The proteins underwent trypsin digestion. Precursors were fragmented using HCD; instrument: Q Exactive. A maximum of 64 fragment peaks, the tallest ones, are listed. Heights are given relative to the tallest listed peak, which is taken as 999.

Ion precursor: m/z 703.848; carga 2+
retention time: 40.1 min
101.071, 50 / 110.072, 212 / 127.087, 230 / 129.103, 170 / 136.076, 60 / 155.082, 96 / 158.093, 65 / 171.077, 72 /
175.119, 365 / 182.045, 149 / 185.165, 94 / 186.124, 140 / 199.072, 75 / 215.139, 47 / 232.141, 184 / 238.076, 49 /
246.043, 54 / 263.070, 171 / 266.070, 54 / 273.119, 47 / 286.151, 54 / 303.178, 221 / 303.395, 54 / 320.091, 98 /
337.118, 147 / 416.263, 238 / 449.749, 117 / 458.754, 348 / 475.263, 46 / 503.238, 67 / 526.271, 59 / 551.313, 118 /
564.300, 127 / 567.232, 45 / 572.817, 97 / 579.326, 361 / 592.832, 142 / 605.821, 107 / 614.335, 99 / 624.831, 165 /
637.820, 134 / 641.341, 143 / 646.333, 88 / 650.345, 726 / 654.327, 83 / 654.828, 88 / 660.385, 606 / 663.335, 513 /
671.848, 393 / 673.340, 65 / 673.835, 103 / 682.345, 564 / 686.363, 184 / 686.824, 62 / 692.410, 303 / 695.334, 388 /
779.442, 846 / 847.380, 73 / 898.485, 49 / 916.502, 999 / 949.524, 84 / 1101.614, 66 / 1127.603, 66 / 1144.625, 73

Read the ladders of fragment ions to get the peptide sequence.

At charge 2+, a precursor m/z of 703.848 gives a neutral mass of 1405.681 Da.

y series, read from the C-terminus, starting from water plus a proton (19.018):
y1 175.119: +156.101 = R
y2 232.141: +57.022 = G
y3 303.178: +71.037 = A
y4 416.263: +113.085 = L/I
y5 579.326: +163.063 = Y
y6 692.410: +113.084 = L/I
y7 779.442: +87.032 = S
y8 916.502: +137.060 = H
y10 1144.625: +228.123 = possibly D + L/I, or E + V
Interval from the last y ion to the full peptide (MH+): 262.06 = possibly D + M(+15.99), or M + M

From the N-terminus, the b series, with one proton (1.007) as its origin:
b2 263.070: +262.063 = possibly D + M(+15.99), or M + M
b3 320.091: +57.021 = G

Given the precursor mass, the b ion at 320.091 and the y ion at 916.502 break bonds that are 171.10 apart: K(+43.01)

Sequence with mass gaps: <gap 262.063>GK(carb)HSLYLAGR. Read L as L or I.

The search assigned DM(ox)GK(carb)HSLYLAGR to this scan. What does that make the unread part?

262.063 = DM(ox) (calculated 262.062)
Total: 1405.677 Da calculated, 1405.681 Da from the precursor.

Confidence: 90%
Peaks accounted for: y1 = 175.119, y2 = 232.141, y3 = 303.178, y4 = 416.263, y5 = 579.326, y6 = 692.410, y7 = 779.442, y8 = 916.502, y8 2+ = 458.754, y10 = 1144.625, y10 2+ = 572.817, y11 2+ = 646.333, b2 = 263.070, b3 = 320.091, y1-NH3 = 158.093, y3-NH3 = 286.151, y8-H2O = 898.485, y8-H2O 2+ = 449.749, y10-NH3 = 1127.603, y10-NH3 2+ = 564.300, y11-CH4SO 2+ = 614.335, y11-NH3 2+ = 637.820, b2-CH4SO = 199.072, prec-CH4SO 2+ = 671.848, prec-NH3 2+ = 695.334, imm(H) = 110.072, imm(Y) = 136.076